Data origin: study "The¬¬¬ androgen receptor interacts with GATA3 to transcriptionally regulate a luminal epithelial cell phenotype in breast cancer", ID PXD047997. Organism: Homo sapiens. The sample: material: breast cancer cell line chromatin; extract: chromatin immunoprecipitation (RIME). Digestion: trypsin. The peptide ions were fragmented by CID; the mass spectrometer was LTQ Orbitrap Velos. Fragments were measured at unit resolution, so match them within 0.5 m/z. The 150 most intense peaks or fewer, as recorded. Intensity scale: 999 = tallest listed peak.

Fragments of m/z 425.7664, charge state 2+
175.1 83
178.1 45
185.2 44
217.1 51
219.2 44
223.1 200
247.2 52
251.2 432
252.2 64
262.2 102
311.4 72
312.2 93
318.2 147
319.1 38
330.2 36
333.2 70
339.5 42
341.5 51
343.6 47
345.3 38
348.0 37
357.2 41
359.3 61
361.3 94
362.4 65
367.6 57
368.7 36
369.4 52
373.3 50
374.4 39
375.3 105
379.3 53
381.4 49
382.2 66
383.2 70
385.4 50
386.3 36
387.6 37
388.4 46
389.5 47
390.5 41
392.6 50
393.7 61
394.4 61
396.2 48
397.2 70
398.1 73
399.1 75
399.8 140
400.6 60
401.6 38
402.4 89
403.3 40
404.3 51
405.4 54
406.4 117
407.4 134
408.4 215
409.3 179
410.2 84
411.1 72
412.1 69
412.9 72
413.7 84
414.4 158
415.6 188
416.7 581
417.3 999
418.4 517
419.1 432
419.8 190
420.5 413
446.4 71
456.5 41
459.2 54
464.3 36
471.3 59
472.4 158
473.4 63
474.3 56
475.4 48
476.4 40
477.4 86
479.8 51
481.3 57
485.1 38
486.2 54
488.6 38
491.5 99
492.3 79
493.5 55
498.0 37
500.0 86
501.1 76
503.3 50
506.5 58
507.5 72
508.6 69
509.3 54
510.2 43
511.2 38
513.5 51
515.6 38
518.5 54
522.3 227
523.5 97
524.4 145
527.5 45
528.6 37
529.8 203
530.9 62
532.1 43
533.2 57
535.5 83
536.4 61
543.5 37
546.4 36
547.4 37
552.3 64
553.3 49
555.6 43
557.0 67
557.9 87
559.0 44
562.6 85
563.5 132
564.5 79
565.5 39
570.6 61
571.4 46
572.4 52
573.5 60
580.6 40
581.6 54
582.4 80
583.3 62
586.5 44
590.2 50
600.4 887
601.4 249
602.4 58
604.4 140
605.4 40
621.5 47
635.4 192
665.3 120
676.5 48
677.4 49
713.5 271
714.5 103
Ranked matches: not identified
Observed mass: 849.518 Da